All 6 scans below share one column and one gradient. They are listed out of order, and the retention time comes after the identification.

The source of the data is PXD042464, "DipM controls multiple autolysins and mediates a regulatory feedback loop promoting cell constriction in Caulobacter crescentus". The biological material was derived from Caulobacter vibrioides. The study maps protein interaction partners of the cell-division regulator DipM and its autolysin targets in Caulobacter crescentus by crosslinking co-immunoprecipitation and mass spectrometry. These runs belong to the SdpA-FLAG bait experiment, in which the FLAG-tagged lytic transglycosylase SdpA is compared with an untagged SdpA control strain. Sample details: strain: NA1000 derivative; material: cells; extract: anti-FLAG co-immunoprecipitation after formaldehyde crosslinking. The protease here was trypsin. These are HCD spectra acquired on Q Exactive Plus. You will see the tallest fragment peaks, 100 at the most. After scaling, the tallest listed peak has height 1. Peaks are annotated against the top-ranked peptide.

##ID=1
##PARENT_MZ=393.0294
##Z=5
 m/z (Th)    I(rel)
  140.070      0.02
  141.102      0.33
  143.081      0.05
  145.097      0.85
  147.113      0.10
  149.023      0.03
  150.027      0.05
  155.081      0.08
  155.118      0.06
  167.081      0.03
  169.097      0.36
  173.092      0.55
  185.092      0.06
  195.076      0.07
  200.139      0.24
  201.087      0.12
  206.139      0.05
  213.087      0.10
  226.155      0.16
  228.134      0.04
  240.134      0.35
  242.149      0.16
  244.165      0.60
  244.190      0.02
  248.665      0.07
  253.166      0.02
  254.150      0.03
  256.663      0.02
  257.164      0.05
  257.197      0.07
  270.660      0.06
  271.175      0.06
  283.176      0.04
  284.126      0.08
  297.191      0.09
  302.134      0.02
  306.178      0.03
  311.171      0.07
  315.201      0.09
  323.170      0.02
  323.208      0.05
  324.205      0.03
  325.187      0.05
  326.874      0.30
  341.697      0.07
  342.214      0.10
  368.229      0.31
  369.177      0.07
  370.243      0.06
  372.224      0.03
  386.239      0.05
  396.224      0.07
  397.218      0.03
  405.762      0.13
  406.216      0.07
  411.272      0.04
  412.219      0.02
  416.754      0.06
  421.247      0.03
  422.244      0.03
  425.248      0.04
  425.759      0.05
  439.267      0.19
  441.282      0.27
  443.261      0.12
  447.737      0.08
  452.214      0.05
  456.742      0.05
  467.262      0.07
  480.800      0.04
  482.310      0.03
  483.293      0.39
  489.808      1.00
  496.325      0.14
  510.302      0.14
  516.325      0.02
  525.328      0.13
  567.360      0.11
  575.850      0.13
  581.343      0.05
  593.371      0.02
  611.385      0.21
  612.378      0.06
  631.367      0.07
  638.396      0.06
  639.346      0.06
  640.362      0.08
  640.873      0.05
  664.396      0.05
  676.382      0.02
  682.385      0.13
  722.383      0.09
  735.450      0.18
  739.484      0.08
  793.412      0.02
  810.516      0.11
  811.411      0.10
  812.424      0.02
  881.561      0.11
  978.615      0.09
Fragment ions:
* 147.113 = y1+
* 244.165 = y2+
* 315.201 = y3+
* 386.239 = y4+
* 483.293 = y5+
* 242.149 = y5++
* 611.385 = y6+
* 739.484 = y7+
* 370.243 = y7++
* 810.516 = y8+
* 405.762 = y8++
* 881.561 = y9+
* 441.282 = y9++
* 978.615 = y10+
* 489.808 = y10++
* 326.874 = y10+++
* 525.328 = y11++
* 575.850 = y12++
* 173.092 = b2+
* 372.224 = b4+
* 443.261 = b5+
* 270.660 = b6++
* 306.178 = b7++
* 682.385 = b8+
* 341.697 = b8++
* 406.216 = b9++
* 456.742 = b10++
* 226.155 = y2-H2O+
* 297.191 = y3-H2O+
* 368.229 = y4-H2O+
* 631.367 = y13-H2O++
* 155.081 = b2-H2O+
* 425.248 = b5-H2O+
* 793.412 = b9-H2O+
* 397.218 = b9-H2O++
* 447.737 = b10-H2O++
* 145.097 = a2+
* 141.102 = int AP-CO
* 143.081 = int AA
* 169.097 = int AP
* 200.139 = int AK
* 201.087 = int AE
* 240.134 = int APA
* 257.197 = int KK
* 271.175 = int AAK
* 284.126 = int AET-H2O
* 302.134 = int AET
* 311.171 = int APAA
* 342.214 = int AAKA
* 369.177 = int PAAE
* 496.325 = int PAAKK
Top candidate: TAAKAPAAETAPAAKKPAAPK
Reliability: very strong
Retention time: 11.0 min

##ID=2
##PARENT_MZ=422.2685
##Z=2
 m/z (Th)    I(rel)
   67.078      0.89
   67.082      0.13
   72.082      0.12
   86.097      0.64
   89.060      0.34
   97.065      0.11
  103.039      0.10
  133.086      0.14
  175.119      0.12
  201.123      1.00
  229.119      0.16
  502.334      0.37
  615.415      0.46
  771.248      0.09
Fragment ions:
* 175.119 = y1+
* 502.334 = y4+
* 615.415 = y5+
* 229.119 = b2+
* 201.123 = a2+
* 86.097 = imm. L/I
Top candidate: DLLTLLR
Reliability: very strong
Retention time: 59.9 min

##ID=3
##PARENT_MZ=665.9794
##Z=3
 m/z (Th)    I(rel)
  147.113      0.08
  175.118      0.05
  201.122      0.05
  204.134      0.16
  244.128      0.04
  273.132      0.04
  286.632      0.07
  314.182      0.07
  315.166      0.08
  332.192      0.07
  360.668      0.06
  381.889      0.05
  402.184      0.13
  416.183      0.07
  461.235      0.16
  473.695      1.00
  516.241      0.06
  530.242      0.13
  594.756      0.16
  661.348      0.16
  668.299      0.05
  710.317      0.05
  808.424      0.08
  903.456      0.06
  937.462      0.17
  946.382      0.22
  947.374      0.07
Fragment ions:
* 147.113 = y1+
* 204.134 = y2+
* 332.192 = y3+
* 461.235 = y4+
* 661.348 = y6+
* 808.424 = y7+
* 937.462 = y8+
* 286.632 = b4++
* 416.183 = b6++
* 946.382 = b7+
* 473.695 = b7++
* 530.242 = b8++
* 594.756 = b9++
* 668.299 = b10++
* 314.182 = y3-H2O+
* 315.166 = y3-NH3+
* 273.132 = a2+
* 201.122 = int TV
Top candidate: HYRDMQDIEFTVEQGK
Reliability: very strong
Retention time: 32.0 min

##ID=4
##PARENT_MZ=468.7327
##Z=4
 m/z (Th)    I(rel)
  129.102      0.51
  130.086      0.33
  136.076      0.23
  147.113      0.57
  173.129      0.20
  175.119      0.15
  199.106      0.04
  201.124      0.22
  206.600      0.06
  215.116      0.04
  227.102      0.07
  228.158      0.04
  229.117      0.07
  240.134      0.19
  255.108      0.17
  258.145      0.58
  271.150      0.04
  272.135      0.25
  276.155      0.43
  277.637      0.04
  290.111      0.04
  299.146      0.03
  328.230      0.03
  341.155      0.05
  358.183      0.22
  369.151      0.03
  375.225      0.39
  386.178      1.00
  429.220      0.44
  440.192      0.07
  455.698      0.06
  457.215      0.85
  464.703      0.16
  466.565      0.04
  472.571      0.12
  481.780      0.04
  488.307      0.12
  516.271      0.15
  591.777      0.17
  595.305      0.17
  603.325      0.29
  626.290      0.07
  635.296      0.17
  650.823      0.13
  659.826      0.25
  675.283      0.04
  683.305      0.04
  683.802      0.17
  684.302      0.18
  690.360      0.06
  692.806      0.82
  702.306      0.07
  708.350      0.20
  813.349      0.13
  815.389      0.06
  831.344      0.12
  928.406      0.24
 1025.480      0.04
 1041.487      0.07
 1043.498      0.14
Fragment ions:
* 147.113 = y1+
* 276.155 = y2+
* 375.225 = y3+
* 488.307 = y4+
* 690.360 = y6+
* 595.305 = y10++
* 659.826 = y11++
* 708.350 = y12++
* 472.571 = y12+++
* 272.135 = b2+
* 386.178 = b3+
* 457.215 = b4+
* 277.637 = b5++
* 683.305 = b6+
* 591.777 = b10++
* 635.296 = b11++
* 692.806 = b12++
* 129.102 = y1-H2O+
* 130.086 = y1-NH3+
* 258.145 = y2-H2O+
* 650.823 = y11-H2O++
* 255.108 = b2-NH3+
* 369.151 = b3-NH3+
* 440.192 = b4-NH3+
* 626.290 = b11-H2O++
* 683.802 = b12-H2O++
* 358.183 = a3+
* 429.220 = a4+
* 199.106 = int PE-CO
* 201.124 = int DI-CO
* 227.102 = int PE
* 229.117 = int DI
* 271.150 = int RN
* 684.302 = b12-H2O++ 13C
Top candidate: DRNAPEERVDSDIVEK
Reliability: very strong
Retention time: 17.7 min

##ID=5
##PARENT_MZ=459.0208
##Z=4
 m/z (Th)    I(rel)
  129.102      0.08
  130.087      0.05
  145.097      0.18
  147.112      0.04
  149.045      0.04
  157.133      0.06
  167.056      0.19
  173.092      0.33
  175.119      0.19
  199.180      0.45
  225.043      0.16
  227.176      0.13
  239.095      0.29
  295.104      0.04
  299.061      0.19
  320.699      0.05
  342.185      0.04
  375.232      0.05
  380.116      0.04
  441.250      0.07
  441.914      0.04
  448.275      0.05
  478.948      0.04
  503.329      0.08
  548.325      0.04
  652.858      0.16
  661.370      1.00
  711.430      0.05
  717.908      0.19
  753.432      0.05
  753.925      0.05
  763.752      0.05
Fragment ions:
* 175.119 = y1+
* 375.232 = y3+
* 503.329 = y4+
* 320.699 = y5++
* 711.430 = y6+
* 548.325 = y9++
* 661.370 = y11++
* 441.250 = y11+++
* 717.908 = y12++
* 478.948 = y12+++
* 753.432 = y13++
* 227.176 = b2+
* 652.858 = y11-NH3++
* 199.180 = a2+
* 145.097 = int TA-CO
* 173.092 = int TA
Top candidate: LITAIPERIDAHKTVR
Reliability: strong
Retention time: 26.0 min

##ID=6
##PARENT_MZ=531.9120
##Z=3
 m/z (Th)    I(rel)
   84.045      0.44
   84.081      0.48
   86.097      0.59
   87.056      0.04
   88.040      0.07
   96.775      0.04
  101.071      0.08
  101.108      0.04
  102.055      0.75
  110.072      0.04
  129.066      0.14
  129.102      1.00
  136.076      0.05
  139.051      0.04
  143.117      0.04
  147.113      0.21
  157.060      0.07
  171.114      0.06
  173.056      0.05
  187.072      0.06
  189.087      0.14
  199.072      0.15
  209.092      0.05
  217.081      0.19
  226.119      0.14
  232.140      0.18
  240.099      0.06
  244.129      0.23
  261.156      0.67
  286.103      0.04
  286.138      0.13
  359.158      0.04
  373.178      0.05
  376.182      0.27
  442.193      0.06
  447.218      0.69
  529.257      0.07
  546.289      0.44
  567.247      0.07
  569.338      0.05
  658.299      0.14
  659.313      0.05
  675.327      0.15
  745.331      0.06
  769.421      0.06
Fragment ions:
* 147.113 = y1+
* 261.156 = y2+
* 376.182 = y3+
* 447.218 = y4+
* 546.289 = y5+
* 675.327 = y6+
* 173.056 = b2+
* 286.138 = b3+
* 529.257 = b5+
* 658.299 = b6+
* 745.331 = b7+
* 373.178 = b7++
* 129.102 = y1-H2O+
* 244.129 = y2-NH3+
* 359.158 = y3-NH3+
* 88.040 = a1+
* 143.117 = int GL-CO
* 171.114 = int GL
* 187.072 = int AD
* 189.087 = int ES-CO
* 199.072 = int ES-H2O
* 217.081 = int ES
* 84.045 = imm. E-H2O
* 84.081 = imm. K-NH3
* 86.097 = imm. L/I
* 87.056 = imm. N
* 101.108 = imm. K
* 102.055 = imm. E
Top candidate: DGLKDESSSEVADNK
Reliability: very strong
Retention time: 12.1 min